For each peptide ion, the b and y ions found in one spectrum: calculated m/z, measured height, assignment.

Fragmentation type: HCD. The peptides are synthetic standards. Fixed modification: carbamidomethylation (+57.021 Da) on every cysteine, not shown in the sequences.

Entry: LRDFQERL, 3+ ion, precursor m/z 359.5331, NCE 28
132.102 96 y1
193.113 132 b3 2+
270.192 132 b2
288.203 229 y2
385.219 999 b3
417.246 855 y3
473.249 48 b7 2+
482.254 241 y7 2+
532.288 301 b4
545.304 289 y4
660.346 36 b5
807.400 12 y6

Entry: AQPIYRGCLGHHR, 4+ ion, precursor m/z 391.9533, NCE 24
175.119 70 y1
200.103 130 b2
225.122 20 y3 2+
312.178 40 y2
385.858 20 y9 3+
423.552 30 y10 3+
449.237 30 y3
455.903 999 y11 3+
506.258 40 y4
578.283 330 y9 2+
634.825 230 y10 2+

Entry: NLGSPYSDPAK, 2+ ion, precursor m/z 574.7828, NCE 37
147.113 150 y1
218.150 80 y2
228.134 480 b2
285.156 110 b3
315.203 999 y3
372.188 20 b4
389.193 70 y7 2+
430.230 90 y4
517.262 150 y5
680.325 80 y6
777.378 450 y7
864.410 80 y8
921.431 340 y9
1034.515 20 y10

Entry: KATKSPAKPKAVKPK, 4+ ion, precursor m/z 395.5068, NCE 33
147.113 300 y1
200.139 233 b2
244.166 999 y2
301.187 166 b3
355.238 466 y10 3+
372.261 166 y3
384.261 233 y7 2+
429.282 166 b4
448.308 200 y8 2+
460.629 100 y13 3+
471.329 166 y4
478.305 100 b14 3+
483.827 233 y9 2+
484.308 233 y14 3+
532.353 566 y10 2+
542.366 266 y5
575.869 366 y11 2+
639.916 100 y12 2+
670.461 67 y6
767.514 533 y7

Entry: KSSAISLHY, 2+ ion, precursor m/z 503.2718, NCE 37
182.081 50 y1
216.134 50 b2
319.140 999 y2
374.203 30 b4
432.224 100 y3
487.287 60 b5
519.256 200 y4
574.320 100 b6
632.340 80 y5
687.404 160 b7
703.377 60 y6
790.409 130 y7
877.441 260 y8

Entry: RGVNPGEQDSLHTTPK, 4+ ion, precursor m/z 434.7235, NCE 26
147.113 60 y1
214.130 60 b2
244.166 170 y2
291.161 30 b6 2+
292.164 50 y5 2+
313.198 170 b3
345.213 60 y3
392.222 70 y7 2+
427.241 999 b4
437.218 390 y12 3+
446.261 70 y4
449.735 40 y8 2+
513.764 70 y9 2+
578.286 100 y10 2+
581.315 70 b6
583.320 100 y5
606.796 200 y11 2+
655.323 120 y12 2+
696.404 20 y6
710.358 10 b7
783.436 50 y7
898.463 70 y8

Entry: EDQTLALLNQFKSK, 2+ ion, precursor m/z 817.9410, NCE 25
147.113 70 y1
234.145 270 y2
362.240 140 y3
373.135 150 b3
474.183 200 b4
509.308 120 y4
587.267 180 b5
631.877 90 y11 2+
637.367 90 y5
658.304 210 b6
695.906 410 y12 2+
751.410 420 y6
771.388 140 b7
864.494 549 y7
884.472 110 b8
977.578 599 y8
1048.615 999 y9
1126.574 30 b10
1161.699 310 y10
1262.747 210 y11
1273.642 30 b11
1401.737 30 b12

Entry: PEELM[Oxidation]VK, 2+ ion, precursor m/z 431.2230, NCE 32
147.113 601 y1
227.103 655 b2
246.181 322 y2
356.145 354 b3
393.217 279 y3
469.229 311 b4
506.301 311 y4
616.265 150 b5
635.343 644 y5
764.386 999 y6

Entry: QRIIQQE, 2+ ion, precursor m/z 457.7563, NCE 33
148.060 350 y1
276.119 100 y2
285.167 280 b2
320.200 140 b5 2+
398.251 380 b3
511.335 969 b4
639.394 999 b5
767.452 160 b6
786.447 30 y6

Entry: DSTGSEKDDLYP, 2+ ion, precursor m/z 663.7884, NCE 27
116.071 999 y1
279.134 190 y2
468.183 20 b9 2+
524.725 20 b10 2+
577.210 20 b6
705.305 30 b7
820.332 20 b8
935.359 110 b9
1023.463 20 y9
1048.443 450 b10
1211.506 340 b11